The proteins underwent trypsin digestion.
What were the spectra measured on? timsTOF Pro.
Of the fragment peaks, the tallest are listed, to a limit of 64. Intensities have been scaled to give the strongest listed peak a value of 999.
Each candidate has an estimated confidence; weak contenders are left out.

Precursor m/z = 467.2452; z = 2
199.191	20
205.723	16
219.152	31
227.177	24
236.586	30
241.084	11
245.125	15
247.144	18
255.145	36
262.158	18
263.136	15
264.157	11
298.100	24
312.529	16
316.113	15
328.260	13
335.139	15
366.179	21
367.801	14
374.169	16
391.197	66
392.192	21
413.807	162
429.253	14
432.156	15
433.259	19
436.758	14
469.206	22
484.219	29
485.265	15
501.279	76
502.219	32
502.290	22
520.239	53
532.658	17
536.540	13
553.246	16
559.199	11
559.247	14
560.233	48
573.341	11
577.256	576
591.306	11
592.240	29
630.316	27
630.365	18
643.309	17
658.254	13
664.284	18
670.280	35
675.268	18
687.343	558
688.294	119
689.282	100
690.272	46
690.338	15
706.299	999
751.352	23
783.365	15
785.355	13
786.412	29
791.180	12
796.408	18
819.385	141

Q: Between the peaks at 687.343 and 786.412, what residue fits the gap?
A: Observed 99.069, residue mass 99.068, matched to valine (V).

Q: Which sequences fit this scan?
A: FVGETQPR
Confidence: 98%

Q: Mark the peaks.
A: 501.279 -> y(4)+ | 630.316 -> y(5)+ | 687.343 -> y(6)+ | 786.412 -> y(7)+ | 247.144 -> b(2)+ | 255.145 -> y(2)-NH3+ | 219.152 -> a(2)+
Likely also present: LLEGEESR/2 at m/z 466.74, with 227.177 -> b(2)+ | 391.197 -> y(3)+ | 520.239 -> y(4)+ | 577.256 -> y(5)+ | 706.299 -> y(6)+ | 819.385 -> y(7)+